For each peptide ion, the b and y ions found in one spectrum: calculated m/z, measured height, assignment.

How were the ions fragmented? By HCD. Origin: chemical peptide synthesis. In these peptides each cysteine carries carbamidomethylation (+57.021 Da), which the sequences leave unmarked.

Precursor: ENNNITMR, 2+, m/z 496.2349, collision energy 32
175.119 26 y1
244.093 6 b2
306.159 32 y2
358.136 1 b3
374.692 1 y6++
407.207 100 y3
472.179 1 b4
520.291 37 y4
585.263 1 b5
634.334 24 y5
748.377 32 y6
862.420 4 y7

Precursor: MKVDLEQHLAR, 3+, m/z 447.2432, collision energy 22
175.119 3 y1
246.156 3 y2
248.653 3 y4++
260.143 10 b2
312.682 3 y5++
359.240 3 y3
433.746 11 y7++
474.238 1 b4
491.259 21 y8++
496.299 4 y4
540.793 100 y9++
547.787 1 b9++
604.841 31 y10++
624.358 3 y5
716.365 2 b6
753.400 1 y6

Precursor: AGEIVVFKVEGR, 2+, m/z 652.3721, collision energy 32
129.066 18 b2
175.119 4 y1
232.140 27 y2
258.108 100 b3
361.183 12 y3
368.211 9 y6++
371.193 52 b4
417.745 12 y7++
460.251 27 y4
467.279 28 y8++
470.261 30 b5
523.821 21 y9++
569.329 7 b6
588.343 42 y10++
588.346 42 y5
616.854 10 y11++
716.398 2 b7
735.415 83 y6
834.483 90 y7
844.493 1 b8
933.552 61 y8
943.561 2 b9
1046.636 9 y9
1072.604 2 b10
1175.678 1 y10
1232.700 1 y11

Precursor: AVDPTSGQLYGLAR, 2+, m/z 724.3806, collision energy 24
171.113 8 b2
175.119 2 y1
246.156 4 y2
286.140 12 b3
359.240 1 y3
383.193 1 b4
416.262 7 y4
484.240 1 b5
533.288 1 y10++
571.272 3 b6
579.325 8 y5
581.814 100 y11++
628.294 1 b7
639.328 48 y12++
688.862 1 y13++
692.409 6 y6
756.352 2 b8
820.468 3 y7
869.436 3 b9
877.489 13 y8
964.521 13 y9
1032.500 2 b10
1065.569 6 y10
1162.621 23 y11
1202.605 1 b12
1273.642 1 b13
1277.648 13 y12